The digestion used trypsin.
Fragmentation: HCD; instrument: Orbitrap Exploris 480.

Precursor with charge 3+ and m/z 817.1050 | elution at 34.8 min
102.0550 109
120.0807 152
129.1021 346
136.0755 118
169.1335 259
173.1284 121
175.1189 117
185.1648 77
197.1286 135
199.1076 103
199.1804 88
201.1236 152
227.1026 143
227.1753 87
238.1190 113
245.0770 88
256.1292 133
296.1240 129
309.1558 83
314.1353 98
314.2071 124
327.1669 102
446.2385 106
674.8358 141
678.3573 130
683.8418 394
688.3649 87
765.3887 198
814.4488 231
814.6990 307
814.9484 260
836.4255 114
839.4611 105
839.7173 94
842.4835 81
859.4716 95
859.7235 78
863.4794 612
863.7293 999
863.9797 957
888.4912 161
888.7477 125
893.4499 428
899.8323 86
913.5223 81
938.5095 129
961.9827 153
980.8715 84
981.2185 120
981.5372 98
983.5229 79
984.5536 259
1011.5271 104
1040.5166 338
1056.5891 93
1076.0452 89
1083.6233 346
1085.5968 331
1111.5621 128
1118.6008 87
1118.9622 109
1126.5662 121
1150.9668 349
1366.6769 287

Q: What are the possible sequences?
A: LLMEKQVAAVPGTAFGASGEGFLR (99%)

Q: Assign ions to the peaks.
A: y1+ (175.1189), y6+ (678.3573), y7+ (765.3887), y8+ (836.4255), y9+ (893.4499), y10+ (1040.5166), y11+ (1111.5621), y14+ (1366.6769), y14++ (683.8418), b2+ (227.1753), b7+ (842.4835), b8+ (913.5223), b9+ (984.5536), b10+ (1083.6233), y14-H2O++ (674.8358), a2+ (199.1804), internal-PGT-H2O (238.1190), internal-PGT (256.1292), internal-PGTA (327.1669), E immonium (102.0550), F immonium (120.0807)

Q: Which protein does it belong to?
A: Aminotransferase (Amuc_1771, B2UMN3), residues 343 to 366.

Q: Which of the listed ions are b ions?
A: b2, b7, b8, b9 and b10.

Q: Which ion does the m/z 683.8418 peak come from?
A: It is y14++ at m/z 683.8418: the last 14 residues (PGTAFGASGEGFLR), charge 2+.